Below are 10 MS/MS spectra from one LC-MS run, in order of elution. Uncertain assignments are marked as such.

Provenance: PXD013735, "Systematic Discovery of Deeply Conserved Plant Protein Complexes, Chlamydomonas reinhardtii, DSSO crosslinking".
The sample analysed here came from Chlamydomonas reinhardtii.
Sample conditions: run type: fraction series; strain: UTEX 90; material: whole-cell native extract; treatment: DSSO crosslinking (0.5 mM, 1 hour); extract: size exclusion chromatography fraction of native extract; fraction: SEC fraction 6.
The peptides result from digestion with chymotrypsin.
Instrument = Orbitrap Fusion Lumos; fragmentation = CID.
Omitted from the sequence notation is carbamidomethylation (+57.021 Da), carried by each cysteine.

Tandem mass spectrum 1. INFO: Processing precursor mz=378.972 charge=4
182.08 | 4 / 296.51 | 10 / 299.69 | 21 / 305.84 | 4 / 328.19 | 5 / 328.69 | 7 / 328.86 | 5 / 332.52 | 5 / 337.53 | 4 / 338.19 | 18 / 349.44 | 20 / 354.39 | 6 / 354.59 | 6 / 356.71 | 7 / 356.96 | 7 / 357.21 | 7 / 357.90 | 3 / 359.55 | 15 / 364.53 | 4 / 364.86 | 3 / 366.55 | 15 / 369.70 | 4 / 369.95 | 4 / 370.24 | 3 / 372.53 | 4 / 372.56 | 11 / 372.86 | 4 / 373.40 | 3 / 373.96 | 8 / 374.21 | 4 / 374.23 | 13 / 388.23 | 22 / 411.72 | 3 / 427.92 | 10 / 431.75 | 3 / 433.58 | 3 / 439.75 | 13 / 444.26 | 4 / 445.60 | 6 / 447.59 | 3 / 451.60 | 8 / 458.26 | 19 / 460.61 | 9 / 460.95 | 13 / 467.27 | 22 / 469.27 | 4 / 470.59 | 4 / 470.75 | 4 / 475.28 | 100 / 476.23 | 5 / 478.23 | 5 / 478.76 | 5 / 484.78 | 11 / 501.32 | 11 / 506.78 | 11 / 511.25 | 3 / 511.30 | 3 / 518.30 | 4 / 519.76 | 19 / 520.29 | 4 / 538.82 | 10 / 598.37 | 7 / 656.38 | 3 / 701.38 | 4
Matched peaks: 388.23 y4 | 501.32 y5 | 598.37 y6 | 299.69 y6²⁺ | 433.58 y12³⁺ | 467.27 y13³⁺ | 458.26 b8²⁺ | 305.84 b8³⁺ | 506.78 b9²⁺ | 338.19 b9³⁺ | 427.92 b11³⁺ | 451.60 b12³⁺ | 475.28 b13³⁺
Matches:
#1 ITCKAKNVPIRAAA [very likely]

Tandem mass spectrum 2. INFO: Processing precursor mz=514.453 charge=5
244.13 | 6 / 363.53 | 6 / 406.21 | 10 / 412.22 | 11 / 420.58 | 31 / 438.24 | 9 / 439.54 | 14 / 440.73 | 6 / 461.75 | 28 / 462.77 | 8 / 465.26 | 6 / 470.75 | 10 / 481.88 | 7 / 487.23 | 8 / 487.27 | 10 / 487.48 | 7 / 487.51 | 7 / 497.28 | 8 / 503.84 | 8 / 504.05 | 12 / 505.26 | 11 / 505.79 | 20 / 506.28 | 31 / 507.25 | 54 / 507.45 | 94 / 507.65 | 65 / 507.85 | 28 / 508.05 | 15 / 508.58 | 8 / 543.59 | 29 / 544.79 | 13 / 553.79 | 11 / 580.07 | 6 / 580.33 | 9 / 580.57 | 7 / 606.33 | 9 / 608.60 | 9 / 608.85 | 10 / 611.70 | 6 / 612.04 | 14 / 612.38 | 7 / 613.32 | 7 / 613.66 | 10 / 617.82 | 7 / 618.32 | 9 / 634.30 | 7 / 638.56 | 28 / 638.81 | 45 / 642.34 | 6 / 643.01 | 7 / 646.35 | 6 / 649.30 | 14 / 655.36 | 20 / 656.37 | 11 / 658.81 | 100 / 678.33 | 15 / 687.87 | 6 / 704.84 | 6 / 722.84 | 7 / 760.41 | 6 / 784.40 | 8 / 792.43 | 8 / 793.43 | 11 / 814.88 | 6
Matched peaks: 658.81 y10²⁺ | 439.54 y10³⁺ | 722.84 y11²⁺ | 814.88 y13²⁺ | 543.59 y13³⁺ | 649.30 y16³⁺ | 470.75 b9²⁺ | 438.24 b4-NH3 | 606.33 b6-NH3 | 760.41 b8-NH3 | 461.75 b9-H2O²⁺ | 553.79 b11-H2O²⁺ | 617.82 b12-H2O²⁺ | 618.32 b12-H2O²⁺ 13C
Matches:
#1 QGIRPAPGYPSQPDHTEKRTM(+15.99)W [toss-up]

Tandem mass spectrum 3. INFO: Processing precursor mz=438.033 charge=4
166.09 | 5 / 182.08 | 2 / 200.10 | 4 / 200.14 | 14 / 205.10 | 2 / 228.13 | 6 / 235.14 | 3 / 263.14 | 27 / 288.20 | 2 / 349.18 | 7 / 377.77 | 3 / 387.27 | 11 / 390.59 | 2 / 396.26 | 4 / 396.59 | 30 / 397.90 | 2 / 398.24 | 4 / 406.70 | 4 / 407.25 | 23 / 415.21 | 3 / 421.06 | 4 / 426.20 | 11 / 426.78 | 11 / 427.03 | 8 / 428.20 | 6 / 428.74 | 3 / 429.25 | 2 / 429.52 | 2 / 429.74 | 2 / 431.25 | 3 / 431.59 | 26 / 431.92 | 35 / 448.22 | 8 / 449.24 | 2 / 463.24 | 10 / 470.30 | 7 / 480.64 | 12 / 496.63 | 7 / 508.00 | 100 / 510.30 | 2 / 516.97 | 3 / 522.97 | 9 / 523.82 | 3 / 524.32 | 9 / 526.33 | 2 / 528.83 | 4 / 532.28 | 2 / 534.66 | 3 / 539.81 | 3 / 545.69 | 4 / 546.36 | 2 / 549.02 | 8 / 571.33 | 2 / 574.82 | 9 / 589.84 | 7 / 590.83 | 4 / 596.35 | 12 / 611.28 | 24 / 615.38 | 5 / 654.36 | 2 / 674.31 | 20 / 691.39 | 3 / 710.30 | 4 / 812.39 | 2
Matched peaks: 377.77 y6²⁺ | 470.30 y12³⁺ | 508.00 y13³⁺ | 545.69 y14³⁺ | 228.13 b2 | 200.14 a2
Matches:
#1 NIIVKNAIEKRPKLL [long shot]

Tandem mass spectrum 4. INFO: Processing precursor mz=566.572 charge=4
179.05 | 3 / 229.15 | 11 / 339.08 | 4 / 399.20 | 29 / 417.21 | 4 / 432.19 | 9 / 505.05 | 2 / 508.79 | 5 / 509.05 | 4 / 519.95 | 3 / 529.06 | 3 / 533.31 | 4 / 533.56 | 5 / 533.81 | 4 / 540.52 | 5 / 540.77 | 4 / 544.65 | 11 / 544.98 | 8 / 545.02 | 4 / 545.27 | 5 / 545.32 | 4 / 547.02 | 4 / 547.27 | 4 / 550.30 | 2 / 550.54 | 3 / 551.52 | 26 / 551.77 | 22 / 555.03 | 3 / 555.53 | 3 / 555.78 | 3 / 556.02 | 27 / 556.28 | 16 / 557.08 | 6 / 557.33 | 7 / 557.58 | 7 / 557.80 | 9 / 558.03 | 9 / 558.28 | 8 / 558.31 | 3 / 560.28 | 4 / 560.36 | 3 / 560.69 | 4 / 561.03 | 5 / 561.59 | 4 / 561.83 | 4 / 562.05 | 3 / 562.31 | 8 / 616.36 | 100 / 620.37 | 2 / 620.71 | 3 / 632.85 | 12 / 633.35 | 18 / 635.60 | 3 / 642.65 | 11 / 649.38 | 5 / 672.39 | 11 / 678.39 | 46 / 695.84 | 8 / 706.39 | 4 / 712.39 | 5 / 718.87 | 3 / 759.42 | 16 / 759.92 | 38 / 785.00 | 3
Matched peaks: none made
Matches: no reliable match

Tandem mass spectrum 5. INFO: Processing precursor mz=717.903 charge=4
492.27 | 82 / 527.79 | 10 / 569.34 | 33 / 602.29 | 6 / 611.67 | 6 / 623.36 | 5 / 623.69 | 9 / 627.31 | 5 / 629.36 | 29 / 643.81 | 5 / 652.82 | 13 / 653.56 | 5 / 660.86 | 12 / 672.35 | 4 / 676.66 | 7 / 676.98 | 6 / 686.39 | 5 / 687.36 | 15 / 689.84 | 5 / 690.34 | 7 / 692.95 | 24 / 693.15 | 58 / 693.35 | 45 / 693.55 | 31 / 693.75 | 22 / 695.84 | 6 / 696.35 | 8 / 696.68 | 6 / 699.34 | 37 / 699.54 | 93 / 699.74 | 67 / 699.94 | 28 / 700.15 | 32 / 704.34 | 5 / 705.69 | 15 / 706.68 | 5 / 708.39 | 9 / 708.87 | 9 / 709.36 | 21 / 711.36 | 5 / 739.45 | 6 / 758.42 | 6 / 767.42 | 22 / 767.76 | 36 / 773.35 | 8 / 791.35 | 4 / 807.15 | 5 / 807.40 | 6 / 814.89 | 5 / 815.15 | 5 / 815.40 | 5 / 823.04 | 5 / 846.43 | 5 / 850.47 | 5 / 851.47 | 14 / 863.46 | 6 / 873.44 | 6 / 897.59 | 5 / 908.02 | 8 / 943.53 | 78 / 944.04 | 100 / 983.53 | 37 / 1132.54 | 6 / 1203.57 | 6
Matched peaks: 569.34 y5 | 739.45 y7 | 983.53 y9 | 492.27 y9²⁺ | 527.79 y10²⁺ | 700.15 y27⁴⁺ | 908.02 b18²⁺ | 943.53 b19²⁺ | 629.36 b19³⁺ | 767.42 b23³⁺ | 863.46 y16-H2O²⁺ | 767.76 b23³⁺ 13C | 944.04 b19²⁺ 13C
Matches:
#1 ALGATRSGLIKGKNGYQVAPM(+15.99)GLPSRPL [toss-up]

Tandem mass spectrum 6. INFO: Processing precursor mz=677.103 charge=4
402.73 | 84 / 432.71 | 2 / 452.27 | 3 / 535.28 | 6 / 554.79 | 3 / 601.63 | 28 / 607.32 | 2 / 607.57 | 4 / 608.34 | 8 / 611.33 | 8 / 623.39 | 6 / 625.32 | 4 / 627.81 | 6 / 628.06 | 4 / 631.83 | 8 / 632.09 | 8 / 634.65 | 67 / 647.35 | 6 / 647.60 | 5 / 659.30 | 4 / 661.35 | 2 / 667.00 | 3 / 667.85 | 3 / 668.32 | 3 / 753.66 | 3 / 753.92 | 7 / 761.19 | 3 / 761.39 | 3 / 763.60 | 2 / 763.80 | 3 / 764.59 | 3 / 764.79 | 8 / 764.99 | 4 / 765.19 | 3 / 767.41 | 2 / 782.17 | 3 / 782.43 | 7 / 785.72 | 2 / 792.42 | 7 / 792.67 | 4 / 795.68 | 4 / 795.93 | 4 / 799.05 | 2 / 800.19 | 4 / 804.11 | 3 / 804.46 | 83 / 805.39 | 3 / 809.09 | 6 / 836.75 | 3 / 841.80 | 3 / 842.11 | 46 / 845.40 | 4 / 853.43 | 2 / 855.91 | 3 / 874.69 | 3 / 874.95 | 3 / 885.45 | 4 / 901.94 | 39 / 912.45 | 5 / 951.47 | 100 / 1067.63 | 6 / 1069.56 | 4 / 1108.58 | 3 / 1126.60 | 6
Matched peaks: 608.34 y5 | 804.46 y7 | 402.73 y7²⁺ | 452.27 y8²⁺ | 845.40 b14²⁺ | 901.94 b15²⁺ | 601.63 b15³⁺ | 951.47 b16²⁺ | 634.65 b16³⁺ | 667.00 b17³⁺ | 809.09 b21³⁺ | 842.11 b22³⁺ | 623.39 internal PVQKAV
Matches:
#1 M(+15.99)ASENLTDRRLEQELVPVQKAVY [very likely]

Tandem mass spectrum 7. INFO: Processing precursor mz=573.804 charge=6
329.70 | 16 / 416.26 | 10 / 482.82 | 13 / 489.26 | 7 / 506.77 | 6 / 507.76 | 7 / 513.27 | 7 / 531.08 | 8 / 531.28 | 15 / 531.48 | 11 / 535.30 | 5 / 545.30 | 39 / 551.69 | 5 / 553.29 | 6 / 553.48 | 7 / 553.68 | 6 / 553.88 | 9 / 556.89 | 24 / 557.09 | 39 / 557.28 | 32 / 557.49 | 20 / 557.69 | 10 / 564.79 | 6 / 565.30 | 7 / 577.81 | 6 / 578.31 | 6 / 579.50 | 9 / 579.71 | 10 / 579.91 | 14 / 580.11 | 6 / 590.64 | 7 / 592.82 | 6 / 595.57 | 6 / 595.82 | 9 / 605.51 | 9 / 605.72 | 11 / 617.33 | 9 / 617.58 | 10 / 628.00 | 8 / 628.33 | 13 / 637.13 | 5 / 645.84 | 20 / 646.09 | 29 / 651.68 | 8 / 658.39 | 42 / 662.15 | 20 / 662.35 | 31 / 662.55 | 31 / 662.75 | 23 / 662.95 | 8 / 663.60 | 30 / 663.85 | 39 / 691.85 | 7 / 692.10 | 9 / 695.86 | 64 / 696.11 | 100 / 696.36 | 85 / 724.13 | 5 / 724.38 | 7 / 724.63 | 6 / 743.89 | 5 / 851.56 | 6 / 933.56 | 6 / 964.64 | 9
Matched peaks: 416.26 y3 | 545.30 y4 | 658.39 y5 | 329.70 y5²⁺ | 628.00 b18³⁺ | 651.68 b19³⁺ | 557.28 y10-NH3²⁺ | 628.33 b18³⁺ 13C
Matches:
#1 NRDVGAARSRISGLEGELAAQRASNAELERQL [toss-up]

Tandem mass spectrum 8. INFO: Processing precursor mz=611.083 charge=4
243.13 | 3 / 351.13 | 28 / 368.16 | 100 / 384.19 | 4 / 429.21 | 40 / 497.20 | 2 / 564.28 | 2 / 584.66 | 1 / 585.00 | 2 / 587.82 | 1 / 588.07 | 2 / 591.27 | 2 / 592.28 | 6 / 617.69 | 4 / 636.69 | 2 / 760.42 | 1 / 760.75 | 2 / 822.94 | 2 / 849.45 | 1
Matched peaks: 591.27 y8 | 584.66 b15³⁺ | 617.69 b16³⁺ | 636.69 b17³⁺ | 760.42 b22³⁺ | 849.45 y18-H2O²⁺ | 585.00 b15³⁺ 13C | 760.75 b22³⁺ 13C
Matches:
#1 NKQRQAKITQELAEIVGGAAATSG [toss-up]

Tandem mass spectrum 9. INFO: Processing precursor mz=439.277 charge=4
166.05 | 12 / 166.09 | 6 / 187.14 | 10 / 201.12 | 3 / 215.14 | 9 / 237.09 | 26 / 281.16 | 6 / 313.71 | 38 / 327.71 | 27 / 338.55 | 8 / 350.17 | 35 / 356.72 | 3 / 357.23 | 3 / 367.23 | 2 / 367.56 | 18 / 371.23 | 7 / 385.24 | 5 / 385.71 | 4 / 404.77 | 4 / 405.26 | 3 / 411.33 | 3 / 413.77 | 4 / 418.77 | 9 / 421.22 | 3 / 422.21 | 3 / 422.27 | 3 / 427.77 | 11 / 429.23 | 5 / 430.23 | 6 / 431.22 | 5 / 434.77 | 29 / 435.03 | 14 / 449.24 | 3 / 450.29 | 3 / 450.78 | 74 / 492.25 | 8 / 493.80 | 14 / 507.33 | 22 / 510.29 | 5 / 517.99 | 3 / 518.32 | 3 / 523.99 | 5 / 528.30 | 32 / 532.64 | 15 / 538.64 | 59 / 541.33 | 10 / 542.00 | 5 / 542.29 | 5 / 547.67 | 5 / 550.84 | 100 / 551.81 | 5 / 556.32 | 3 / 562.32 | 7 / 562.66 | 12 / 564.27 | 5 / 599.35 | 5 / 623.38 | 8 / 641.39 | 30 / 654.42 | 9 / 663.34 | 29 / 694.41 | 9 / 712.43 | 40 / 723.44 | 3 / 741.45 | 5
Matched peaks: 422.27 y7²⁺ | 450.78 y8²⁺ | 507.33 y9²⁺ | 338.55 y9³⁺ | 550.84 y10²⁺ | 367.56 y10³⁺ | 405.26 y11³⁺ | 523.99 y14³⁺ | 547.67 y15³⁺ | 541.33 b5 | 654.42 b6 | 327.71 b6²⁺ | 741.45 b7 | 371.23 b7²⁺ | 427.77 b8²⁺ | 712.43 y13-H2O²⁺ | 723.44 b7-H2O | 418.77 b8-H2O²⁺ | 434.77 precursor-H2O⁴⁺ | 435.03 precursor-NH3⁴⁺ | 201.12 internal LS | 429.23 internal DILS
Matches:
#1 LAKDILSLGSLRVQKL [very likely]

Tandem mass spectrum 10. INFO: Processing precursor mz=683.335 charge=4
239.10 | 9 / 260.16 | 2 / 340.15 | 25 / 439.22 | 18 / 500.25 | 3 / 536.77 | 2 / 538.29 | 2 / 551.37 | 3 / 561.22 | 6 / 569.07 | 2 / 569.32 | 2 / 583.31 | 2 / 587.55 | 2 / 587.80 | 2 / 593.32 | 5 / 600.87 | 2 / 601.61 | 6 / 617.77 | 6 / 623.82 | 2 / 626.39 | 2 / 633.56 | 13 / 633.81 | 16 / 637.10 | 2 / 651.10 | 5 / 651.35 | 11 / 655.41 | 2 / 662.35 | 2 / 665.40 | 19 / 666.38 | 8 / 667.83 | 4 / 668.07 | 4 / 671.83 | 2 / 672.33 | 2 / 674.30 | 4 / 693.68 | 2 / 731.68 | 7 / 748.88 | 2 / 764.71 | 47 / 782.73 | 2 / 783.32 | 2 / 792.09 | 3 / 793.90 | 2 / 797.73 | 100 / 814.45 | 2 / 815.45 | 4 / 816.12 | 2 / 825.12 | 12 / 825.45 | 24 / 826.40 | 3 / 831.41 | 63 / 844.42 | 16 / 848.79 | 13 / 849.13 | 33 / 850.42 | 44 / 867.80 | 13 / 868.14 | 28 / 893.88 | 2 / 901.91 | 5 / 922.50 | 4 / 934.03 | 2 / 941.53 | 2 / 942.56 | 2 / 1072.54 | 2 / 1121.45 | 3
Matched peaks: 239.10 y2 | 340.15 y3 | 439.22 y4 | 538.29 y5 | 731.68 b19³⁺ | 764.71 b20³⁺ | 797.73 b21³⁺ | 831.41 b22³⁺ | 850.42 b23³⁺
Matches:
#1 TWRELKDM(+15.99)FAEVGGVDRADVVTGY [very likely]